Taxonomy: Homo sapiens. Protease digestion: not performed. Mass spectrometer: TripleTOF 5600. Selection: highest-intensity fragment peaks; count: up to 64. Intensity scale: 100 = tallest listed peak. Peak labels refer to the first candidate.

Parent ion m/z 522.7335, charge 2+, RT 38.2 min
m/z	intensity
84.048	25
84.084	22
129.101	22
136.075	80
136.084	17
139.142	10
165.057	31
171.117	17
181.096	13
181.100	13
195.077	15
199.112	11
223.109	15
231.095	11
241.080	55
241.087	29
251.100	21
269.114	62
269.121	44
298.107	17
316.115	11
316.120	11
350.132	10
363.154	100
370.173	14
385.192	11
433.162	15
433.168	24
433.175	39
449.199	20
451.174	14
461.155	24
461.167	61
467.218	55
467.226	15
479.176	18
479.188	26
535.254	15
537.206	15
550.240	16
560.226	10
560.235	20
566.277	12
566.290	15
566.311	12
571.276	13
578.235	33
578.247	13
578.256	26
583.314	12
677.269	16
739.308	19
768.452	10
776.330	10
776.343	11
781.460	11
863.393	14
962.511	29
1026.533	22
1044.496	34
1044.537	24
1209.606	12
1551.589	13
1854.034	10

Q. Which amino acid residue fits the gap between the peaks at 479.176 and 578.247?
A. Observed difference: 99.071. Matching residue: valine (V). Residue mass: 99.068.

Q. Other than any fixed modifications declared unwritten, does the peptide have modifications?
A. No reportable modification.

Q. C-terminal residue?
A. Tyrosine (Y).

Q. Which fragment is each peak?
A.
269.114 y2
467.218 y4
566.277 y5
316.115 b3
479.176 b4
578.247 b5
776.343 b7
863.393 b8
251.100 y2-H2O
449.199 y4-H2O
241.080 b2-H2O
298.107 b3-H2O
461.167 b4-H2O
560.235 b5-H2O
231.095 a2
136.075 imm(Y)

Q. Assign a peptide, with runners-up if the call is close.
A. {"EEGYVPTSY": 0.99}

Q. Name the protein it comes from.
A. Formin-binding protein 1-like (FNBP1L, Q5T0N5), residues 585 to 593; number of other genes with the same peptide: 1.